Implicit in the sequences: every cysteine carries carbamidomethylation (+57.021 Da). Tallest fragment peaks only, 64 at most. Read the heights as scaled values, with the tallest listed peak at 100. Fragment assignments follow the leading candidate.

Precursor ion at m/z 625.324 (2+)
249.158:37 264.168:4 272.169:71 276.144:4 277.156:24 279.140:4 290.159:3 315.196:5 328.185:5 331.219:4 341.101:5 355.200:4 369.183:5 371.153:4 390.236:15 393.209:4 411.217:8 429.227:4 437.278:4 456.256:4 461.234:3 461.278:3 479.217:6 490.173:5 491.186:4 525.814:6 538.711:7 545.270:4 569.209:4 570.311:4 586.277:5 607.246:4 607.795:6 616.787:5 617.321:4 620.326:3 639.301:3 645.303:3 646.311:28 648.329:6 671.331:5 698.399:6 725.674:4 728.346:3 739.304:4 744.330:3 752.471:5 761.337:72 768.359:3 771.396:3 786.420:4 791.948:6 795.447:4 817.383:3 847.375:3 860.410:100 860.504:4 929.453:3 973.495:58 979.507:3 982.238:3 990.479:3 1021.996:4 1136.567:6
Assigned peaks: {"272.169": "y2 +PR", "545.270": "y5 +GTD", "646.311": "y6 +T", "761.337": "y7 +D", "860.410": "y8 +V", "973.495": "y9 +I", "1136.567": "y10 +Y", "277.156": "b2 +IY", "390.236": "b3 +I", "369.183": "y3-H2O", "744.330": "y7-NH3", "249.158": "a2", "328.185": "internal-IVD", "371.153": "internal-GTDP"}
First choice: IYIVDTGTDPR 0.99
Modified residues: none
Formula: C55H88N14O19
Calculated monoisotopic mass: 1248.6350 Da
Intensity explained: 67%
Backbone bonds with an ion: 7 of 10
Observed mass: 1248.633 Da
Order not shown by the fragments: G7-D9, P10-R11

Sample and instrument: The peptides come from proteins digested with trypsin. Instrument of acquisition: timsTOF Pro.